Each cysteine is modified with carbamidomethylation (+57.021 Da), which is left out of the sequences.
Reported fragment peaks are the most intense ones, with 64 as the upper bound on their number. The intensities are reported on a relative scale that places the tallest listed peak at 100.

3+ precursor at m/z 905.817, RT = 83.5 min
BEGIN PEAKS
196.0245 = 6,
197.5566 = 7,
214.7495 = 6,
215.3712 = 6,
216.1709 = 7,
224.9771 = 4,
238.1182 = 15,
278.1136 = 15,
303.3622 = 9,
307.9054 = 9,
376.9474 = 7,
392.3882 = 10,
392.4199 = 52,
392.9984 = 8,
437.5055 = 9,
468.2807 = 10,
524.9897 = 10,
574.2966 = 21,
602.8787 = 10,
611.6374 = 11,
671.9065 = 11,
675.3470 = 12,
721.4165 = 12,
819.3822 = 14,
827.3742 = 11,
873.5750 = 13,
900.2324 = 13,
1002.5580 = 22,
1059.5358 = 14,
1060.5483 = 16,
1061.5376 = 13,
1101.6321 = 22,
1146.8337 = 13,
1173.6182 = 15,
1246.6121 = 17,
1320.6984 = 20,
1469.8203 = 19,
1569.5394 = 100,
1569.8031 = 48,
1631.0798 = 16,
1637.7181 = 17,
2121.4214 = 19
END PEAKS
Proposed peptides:
* VIESSTSNSEVIPASLVILTTGPWSK (60%)
Observed mass: 2714.429 Da
Ion assignments: 574.2966 = y5 | 675.3470 = y6 | 1002.5580 = y9 | 1101.6321 = y10 | 1246.6121 = b12 | 1469.8203 = y14

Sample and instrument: Species: Schistosoma mansoni. Proteins were subjected to digestion with trypsin. Tandem mass spectra were obtained on Q Exactive HF.